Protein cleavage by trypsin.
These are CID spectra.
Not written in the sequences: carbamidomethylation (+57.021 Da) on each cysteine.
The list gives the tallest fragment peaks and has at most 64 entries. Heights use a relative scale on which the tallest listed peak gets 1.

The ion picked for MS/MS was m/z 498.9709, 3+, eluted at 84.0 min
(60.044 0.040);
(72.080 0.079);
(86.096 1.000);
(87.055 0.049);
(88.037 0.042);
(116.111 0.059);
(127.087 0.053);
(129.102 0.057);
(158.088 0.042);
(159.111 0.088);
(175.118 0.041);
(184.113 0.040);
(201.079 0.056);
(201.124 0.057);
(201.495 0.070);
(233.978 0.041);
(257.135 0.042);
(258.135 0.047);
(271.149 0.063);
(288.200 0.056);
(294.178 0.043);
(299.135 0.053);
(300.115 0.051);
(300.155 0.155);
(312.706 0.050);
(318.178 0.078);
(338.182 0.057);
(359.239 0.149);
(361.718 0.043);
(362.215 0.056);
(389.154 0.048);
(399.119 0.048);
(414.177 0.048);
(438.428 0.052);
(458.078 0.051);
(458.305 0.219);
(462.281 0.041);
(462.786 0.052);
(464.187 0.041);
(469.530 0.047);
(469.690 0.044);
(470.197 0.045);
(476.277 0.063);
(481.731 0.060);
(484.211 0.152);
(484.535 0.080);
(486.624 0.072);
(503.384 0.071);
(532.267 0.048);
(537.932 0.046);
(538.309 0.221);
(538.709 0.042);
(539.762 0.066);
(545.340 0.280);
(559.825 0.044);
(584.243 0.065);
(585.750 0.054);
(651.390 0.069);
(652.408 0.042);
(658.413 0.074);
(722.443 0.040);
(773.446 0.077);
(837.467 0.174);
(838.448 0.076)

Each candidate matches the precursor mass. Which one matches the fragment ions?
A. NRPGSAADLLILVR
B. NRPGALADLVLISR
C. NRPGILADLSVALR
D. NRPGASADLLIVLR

C (NRPGILADLSVALR).

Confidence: 0.90
Annotated peaks: 175.118 = y1, 288.200 = y2, 359.239 = y3, 458.305 = y4, 545.340 = y5, 658.413 = y6, 773.446 = y7, 271.149 = b2, 538.309 = b5, 651.390 = b6, 722.443 = b7, 361.718 = b7^2, 837.467 = b8, 559.825 = b11-H2O^2, 87.055 = a1, 201.124 = int. LS, 300.155 = int. LAD, 60.044 = imm(S), 72.080 = imm(V), 86.096 = imm(L/I), 88.037 = imm(D)